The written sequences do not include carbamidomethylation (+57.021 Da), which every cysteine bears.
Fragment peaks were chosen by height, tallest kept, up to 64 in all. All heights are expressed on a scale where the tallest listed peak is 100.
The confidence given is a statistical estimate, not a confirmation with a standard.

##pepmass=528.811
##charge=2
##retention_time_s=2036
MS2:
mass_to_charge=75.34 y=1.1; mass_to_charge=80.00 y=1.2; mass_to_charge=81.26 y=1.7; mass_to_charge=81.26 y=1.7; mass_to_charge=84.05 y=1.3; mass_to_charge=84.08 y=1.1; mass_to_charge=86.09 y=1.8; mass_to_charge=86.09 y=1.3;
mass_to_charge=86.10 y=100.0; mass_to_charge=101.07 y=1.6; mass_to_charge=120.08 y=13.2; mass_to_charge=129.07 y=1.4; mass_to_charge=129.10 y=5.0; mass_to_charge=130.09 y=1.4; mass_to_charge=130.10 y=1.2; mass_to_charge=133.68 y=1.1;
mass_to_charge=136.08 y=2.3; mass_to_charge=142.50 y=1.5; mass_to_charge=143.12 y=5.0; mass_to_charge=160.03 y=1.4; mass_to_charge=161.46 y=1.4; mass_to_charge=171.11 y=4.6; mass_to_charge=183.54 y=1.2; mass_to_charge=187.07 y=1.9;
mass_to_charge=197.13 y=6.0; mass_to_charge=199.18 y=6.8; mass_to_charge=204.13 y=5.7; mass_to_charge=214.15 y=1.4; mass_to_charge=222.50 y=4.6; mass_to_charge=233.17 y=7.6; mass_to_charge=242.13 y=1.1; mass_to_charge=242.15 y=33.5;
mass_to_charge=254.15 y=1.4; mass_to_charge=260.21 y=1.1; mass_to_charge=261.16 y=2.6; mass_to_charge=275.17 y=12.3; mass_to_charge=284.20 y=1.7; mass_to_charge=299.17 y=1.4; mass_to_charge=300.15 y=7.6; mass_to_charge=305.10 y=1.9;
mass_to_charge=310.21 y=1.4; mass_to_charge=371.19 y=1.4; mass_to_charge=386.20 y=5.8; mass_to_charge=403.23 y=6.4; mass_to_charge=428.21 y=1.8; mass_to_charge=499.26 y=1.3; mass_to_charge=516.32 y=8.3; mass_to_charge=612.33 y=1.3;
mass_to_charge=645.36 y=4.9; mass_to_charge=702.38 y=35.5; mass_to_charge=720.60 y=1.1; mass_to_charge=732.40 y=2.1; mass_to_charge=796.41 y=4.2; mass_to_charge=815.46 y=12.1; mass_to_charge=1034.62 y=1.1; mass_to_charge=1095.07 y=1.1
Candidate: AGLLGEIQAGK
Certainty: strong
Modifications: none
Monoisotopic mass: 1055.5975 Da
Intensity explained: 77%
Bonds covered: 8 of 10
Protein: Actin cytoskeleton-regulatory complex protein PAN1 (SMACR_05347, A0A8S8ZSI4)
Residues: 1498-1508
Species: Sordaria macrospora
Precursor neutral mass: 1055.607 Da
Residues whose order the peaks leave open: A1-G2, G10-K11
Labelled peaks: 204.13 = y2; 275.17 = y3; 403.23 = y4; 516.32 = y5; 645.36 = y6; 702.38 = y7; 815.46 = y8; 129.07 = b2; 242.15 = b3; 129.10 = y1-H2O; 130.09 = y1-NH3; 386.20 = y4-NH3; 101.07 = a2; 214.15 = a3; 143.12 = GL-CO internal; 171.11 = GL internal; 187.07 = GE internal; 284.20 = GLL internal; 300.15 = LGE internal; 371.19 = EIQ internal; 428.21 = GEIQ internal; 84.05 = imm E-H2O; 84.08 = imm K-NH3; 86.10 = imm L/I

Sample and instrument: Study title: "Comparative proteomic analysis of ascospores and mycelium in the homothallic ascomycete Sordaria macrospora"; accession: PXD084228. Derived from Sordaria macrospora. Sample conditions: genotype: wild type; medium: SWG medium. Digestion was done with trypsin. The mass spectrometer used was Q Exactive HF, with HCD as the fragmentation method.